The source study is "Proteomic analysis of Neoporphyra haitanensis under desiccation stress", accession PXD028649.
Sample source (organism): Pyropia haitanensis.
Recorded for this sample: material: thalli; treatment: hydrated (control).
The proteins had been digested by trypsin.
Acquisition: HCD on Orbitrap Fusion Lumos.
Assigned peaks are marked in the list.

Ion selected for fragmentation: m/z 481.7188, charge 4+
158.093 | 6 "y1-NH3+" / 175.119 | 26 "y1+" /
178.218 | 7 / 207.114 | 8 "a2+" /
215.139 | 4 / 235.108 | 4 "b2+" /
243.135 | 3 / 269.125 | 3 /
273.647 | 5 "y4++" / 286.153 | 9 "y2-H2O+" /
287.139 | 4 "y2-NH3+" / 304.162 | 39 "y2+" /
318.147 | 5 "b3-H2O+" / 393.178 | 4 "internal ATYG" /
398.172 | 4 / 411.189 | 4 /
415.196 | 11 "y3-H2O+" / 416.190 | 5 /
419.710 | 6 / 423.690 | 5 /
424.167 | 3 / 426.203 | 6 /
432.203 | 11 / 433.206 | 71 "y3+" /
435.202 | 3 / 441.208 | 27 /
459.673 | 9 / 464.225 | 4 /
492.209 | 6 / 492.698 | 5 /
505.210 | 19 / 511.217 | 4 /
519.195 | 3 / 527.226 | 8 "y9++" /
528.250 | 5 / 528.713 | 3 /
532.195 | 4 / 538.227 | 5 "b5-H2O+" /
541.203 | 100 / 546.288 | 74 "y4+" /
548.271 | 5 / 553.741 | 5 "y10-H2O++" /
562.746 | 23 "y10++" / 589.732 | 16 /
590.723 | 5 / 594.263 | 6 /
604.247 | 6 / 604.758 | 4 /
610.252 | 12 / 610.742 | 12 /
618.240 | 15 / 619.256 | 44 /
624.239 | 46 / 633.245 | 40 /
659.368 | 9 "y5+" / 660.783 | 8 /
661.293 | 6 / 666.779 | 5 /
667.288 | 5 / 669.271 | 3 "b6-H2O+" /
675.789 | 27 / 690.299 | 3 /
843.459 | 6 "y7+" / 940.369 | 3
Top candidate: YATYGMLAGDPSILEER plus a calcium ion in place of two protons (+37.947 Da), site not determined
Probability: 0.90
Observed mass: 1922.846 Da